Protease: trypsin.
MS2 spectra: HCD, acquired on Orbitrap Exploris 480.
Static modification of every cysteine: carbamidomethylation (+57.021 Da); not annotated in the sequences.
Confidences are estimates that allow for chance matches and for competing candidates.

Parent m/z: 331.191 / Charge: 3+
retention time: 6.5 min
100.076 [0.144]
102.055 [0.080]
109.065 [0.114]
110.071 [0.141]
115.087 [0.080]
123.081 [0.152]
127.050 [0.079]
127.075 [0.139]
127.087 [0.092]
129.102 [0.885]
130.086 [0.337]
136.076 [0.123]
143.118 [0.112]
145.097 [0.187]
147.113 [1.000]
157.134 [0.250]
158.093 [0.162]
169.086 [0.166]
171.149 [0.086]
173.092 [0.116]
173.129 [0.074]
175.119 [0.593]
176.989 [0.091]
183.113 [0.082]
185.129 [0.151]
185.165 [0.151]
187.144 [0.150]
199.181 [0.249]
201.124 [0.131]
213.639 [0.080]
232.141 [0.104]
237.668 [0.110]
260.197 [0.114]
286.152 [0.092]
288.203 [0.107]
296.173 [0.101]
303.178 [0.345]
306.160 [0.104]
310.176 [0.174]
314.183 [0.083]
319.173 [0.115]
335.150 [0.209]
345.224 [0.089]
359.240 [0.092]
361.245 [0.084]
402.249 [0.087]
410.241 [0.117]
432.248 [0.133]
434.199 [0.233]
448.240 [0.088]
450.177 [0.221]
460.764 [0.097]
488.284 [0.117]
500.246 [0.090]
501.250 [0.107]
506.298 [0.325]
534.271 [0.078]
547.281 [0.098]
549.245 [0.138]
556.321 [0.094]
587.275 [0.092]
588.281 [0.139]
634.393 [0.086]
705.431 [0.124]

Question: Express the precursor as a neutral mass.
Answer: Taking the proton mass 1.00728 off the m/z and then multiplying by 3 gives 990.551 Da.

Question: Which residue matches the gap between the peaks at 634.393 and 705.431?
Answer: Observed 71.038, residue mass 71.037, matched to alanine (A).

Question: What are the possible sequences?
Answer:
1. ATNAKPVYK	99%

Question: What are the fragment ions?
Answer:
- 129.102: y1-H2O+
- 130.086: y1-NH3+
- 136.076: imm(Y)
- 145.097: a2+
- 147.113: y1+
- 173.092: b2+
- 310.176: y2+
- 314.183: NAK internal
- 410.241: y7++
- 460.764: y8++
- 488.284: y4-H2O+
- 506.298: y4+
- 634.393: y5+
- 705.431: y6+

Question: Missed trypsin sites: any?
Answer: No missed sites.

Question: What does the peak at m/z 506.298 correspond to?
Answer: The annotation at m/z 506.298 is y4+, which stands for the last 4 residues (PVYK), charge 1+.

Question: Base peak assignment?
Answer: The peak at m/z 147.113 is y1+: the last residue (K), charge 1+.

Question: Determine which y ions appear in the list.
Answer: y1, y2, y4, y5, y6, y7 and y8.